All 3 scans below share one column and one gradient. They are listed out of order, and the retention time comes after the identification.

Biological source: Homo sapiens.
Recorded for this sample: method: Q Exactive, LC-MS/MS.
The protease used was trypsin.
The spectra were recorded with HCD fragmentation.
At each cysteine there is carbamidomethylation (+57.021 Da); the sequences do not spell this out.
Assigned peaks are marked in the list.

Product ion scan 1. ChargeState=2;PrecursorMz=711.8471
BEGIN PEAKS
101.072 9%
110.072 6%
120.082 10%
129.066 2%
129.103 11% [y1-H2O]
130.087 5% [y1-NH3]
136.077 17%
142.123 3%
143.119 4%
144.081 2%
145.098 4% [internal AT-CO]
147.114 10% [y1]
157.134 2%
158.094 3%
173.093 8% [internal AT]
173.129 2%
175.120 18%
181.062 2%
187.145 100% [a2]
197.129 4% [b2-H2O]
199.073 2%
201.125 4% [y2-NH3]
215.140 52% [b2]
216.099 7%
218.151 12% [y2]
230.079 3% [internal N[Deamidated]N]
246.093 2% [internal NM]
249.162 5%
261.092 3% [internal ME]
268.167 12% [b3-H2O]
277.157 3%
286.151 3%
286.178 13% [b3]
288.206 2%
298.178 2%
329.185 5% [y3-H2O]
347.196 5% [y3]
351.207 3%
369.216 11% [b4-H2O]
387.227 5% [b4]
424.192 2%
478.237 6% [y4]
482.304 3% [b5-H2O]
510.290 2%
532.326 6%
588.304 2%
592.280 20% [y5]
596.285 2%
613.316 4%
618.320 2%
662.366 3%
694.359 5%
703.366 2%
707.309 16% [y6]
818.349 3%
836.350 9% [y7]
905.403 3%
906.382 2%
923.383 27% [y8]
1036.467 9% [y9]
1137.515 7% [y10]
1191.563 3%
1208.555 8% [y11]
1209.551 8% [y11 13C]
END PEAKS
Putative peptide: TLATLSEN[Deamidated]NMEAK [95%]
RT: 58.8 min

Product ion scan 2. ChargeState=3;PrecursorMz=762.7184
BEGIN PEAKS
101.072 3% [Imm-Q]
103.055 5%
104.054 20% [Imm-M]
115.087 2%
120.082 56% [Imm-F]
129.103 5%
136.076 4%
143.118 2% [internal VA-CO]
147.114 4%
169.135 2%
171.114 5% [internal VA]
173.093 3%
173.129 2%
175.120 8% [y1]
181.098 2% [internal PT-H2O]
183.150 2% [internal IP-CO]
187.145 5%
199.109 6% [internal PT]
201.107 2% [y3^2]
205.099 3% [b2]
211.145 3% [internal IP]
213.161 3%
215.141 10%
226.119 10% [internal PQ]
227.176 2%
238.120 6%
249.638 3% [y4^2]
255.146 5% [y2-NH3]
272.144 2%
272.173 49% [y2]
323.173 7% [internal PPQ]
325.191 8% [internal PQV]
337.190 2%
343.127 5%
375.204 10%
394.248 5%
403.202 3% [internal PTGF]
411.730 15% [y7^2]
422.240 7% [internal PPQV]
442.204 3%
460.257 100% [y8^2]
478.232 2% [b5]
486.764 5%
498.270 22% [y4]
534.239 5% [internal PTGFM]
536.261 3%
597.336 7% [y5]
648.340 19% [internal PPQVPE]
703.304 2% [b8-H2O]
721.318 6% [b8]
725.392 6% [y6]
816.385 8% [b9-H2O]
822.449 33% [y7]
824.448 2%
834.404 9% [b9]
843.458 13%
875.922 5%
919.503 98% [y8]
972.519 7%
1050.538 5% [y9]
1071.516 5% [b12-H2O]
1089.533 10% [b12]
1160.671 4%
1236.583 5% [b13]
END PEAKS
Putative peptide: FGSSVAGDIPTGFMPPQVPEPR [99%]
RT: 177.5 min

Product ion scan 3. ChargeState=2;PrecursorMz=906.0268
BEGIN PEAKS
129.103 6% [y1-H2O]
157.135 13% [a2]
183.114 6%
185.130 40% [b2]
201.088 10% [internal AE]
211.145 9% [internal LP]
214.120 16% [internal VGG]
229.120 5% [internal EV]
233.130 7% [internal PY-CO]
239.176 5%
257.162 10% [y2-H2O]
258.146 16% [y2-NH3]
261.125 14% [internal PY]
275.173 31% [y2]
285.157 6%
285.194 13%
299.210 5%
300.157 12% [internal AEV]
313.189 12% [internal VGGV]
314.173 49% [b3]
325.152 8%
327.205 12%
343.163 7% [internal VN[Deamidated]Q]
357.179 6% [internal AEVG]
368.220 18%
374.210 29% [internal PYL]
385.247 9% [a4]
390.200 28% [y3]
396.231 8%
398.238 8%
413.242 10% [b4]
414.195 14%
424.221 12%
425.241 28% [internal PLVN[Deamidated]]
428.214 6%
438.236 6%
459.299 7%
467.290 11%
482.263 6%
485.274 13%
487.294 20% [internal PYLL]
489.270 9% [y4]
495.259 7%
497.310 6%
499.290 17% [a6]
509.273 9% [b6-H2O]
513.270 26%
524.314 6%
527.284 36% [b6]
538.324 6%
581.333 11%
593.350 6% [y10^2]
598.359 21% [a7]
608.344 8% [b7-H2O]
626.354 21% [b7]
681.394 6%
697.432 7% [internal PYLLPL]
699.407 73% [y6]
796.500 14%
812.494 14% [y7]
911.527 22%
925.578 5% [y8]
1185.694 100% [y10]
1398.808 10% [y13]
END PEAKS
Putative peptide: IAEVGGVPYLLPLVN[Deamidated]QK [99%]
RT: 197.9 min